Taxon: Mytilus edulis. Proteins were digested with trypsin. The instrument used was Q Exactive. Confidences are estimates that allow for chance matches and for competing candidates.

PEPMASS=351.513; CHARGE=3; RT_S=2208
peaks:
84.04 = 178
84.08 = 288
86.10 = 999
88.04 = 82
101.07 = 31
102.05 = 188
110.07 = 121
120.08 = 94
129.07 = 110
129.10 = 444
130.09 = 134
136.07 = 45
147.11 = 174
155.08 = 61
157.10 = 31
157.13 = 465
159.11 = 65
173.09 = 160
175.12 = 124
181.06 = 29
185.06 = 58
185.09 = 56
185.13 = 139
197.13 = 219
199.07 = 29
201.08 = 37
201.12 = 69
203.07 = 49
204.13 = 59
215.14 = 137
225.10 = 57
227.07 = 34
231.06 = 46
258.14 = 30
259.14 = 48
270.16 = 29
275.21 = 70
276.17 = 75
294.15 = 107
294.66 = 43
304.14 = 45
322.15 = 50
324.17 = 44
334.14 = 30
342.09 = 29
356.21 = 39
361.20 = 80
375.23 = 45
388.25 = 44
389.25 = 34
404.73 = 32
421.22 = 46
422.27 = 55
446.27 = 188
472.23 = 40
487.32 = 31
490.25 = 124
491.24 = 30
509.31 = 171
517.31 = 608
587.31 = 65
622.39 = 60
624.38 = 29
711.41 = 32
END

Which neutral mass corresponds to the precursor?
Taking the proton mass 1.00728 off the m/z and then multiplying by 3 gives 1051.517 Da.

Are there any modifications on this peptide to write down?
No modification to report.

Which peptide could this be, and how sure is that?
  AEDDLSFKK | near certain

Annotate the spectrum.
* 147.11 = y1 +K
* 275.21 = y2 +K
* 422.27 = y3 +F
* 509.31 = y4 +S
* 622.39 = y5 +L
* 491.24 = y8(2+) +EDD
* 201.08 = b2 +AE
* 129.10 = y1-H2O
* 130.09 = y1-NH3
* 173.09 = a2
* 84.04 = imm. E-H2O
* 84.08 = imm. K-NH3
* 86.10 = imm. L/I
* 88.04 = imm. D
* 102.05 = imm. E
* 120.08 = imm. F

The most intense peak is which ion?
The ion observed at m/z 86.10 is imm. L/I. It represents the immonium ion of leucine or isoleucine.